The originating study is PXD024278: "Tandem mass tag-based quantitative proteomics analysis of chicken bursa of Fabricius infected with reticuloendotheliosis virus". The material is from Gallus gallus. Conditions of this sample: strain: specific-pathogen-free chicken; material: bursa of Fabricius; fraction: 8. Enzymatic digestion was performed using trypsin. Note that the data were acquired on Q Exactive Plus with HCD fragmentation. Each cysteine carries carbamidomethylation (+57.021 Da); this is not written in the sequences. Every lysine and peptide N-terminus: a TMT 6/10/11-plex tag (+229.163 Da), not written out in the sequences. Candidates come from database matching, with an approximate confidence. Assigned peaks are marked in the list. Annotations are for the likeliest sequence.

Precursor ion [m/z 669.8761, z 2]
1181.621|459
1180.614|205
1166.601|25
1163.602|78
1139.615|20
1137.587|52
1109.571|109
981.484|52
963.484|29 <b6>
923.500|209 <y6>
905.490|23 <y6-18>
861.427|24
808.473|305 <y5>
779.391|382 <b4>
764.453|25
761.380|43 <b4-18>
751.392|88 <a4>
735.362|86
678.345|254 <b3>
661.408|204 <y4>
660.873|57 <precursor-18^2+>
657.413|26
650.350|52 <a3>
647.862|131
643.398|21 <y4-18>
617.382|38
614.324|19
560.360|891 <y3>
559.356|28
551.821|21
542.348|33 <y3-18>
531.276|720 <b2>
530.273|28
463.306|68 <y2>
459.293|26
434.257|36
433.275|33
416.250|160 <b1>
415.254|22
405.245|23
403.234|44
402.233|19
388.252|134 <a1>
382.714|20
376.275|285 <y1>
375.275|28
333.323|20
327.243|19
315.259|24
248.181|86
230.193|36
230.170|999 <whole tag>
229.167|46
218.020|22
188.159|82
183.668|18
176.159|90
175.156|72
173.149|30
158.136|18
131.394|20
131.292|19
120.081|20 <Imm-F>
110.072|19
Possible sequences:
#1 WDFTPSK | almost certain
Modifications: only the fixed ones
Formula: C58[13C]8H97N11[15N]2O16
Calculated monoisotopic mass: 1337.7385 Da
Precursor error: -0.7 ppm
Share of listed intensity explained: 68%
Cleavages seen: 6 of 6
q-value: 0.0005
Protein: V-type proton ATPase catalytic subunit A (ATP6V1A, Q90647)
Position in protein: 133-139
Measured neutral mass: 1337.738 Da
Order not fixed by the main ion series: none